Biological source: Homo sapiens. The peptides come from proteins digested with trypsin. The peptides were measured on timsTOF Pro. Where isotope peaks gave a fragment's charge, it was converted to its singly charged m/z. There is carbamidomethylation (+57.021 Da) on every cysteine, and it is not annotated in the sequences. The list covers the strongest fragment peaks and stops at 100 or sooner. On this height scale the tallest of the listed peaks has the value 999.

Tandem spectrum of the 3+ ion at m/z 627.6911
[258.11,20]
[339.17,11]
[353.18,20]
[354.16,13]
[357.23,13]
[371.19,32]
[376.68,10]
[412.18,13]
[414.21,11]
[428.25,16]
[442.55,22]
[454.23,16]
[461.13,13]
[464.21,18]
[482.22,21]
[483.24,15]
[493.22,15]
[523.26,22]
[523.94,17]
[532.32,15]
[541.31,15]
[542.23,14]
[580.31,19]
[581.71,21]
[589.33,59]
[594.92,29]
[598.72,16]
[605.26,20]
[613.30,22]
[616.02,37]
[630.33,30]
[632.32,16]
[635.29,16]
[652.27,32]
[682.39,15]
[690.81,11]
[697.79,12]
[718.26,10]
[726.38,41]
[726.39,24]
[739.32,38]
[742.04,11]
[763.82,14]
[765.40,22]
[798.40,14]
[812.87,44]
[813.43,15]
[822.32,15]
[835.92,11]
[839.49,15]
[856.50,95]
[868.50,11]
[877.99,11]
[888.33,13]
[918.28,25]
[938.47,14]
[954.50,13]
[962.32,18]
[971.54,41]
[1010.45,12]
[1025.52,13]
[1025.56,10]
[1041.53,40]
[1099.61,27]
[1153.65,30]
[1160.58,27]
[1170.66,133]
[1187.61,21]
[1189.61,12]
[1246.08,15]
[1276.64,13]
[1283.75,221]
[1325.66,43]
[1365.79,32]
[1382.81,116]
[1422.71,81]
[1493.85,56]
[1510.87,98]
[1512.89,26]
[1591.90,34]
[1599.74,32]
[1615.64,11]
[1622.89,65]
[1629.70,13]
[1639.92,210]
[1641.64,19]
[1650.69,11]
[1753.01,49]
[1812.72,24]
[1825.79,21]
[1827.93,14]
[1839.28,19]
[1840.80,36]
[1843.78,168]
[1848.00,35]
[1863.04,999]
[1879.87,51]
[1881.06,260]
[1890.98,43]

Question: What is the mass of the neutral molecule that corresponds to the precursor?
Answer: The calculation (m/z − 1.00728) × 3 returns 1880.051 Da.

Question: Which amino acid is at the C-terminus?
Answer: That is arginine (R).

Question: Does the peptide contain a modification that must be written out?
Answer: No modification to report.

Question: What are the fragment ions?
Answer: 630.33 [y5], 856.50 [y7 +LL], 971.54 [y8 +D], 1099.61 [y9 +K], 1170.66 [y10 +A], 1283.75 [y11 +I], 1382.81 [y12 +V], 1510.87 [y13 +Q], 1639.92 [y14 +E], 1753.01 [y15 +L], 371.19 [b3 +QLE], 1025.56 [b9], 1591.90 [b14], 613.30 [y5-NH3], 726.39 [y6-NH3], 954.50 [y8-NH3], 541.31 [y9-H2O(2+)], 1153.65 [y10-NH3], 1365.79 [y12-NH3], 1493.85 [y13-NH3], 1622.89 [y14-NH3], 868.50 [y15-NH3(2+)], 353.18 [b3-H2O], 354.16 [b3-NH3], 482.22 [b4-NH3], 580.31 [b5-H2O], 765.40 [b7-NH3], 1881.06 [prec]

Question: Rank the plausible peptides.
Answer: QLEQVIAKDLLPSRDR
Estimated confidence: 99%

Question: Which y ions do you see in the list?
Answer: y5, y7, y8, y9, y10, y11, y12, y13, y14 and y15.

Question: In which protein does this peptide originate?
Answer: Fibrinogen alpha chain (FGA, P02671), residues 203 to 218.

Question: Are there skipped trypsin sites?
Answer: The count is 2, after K8 and R14.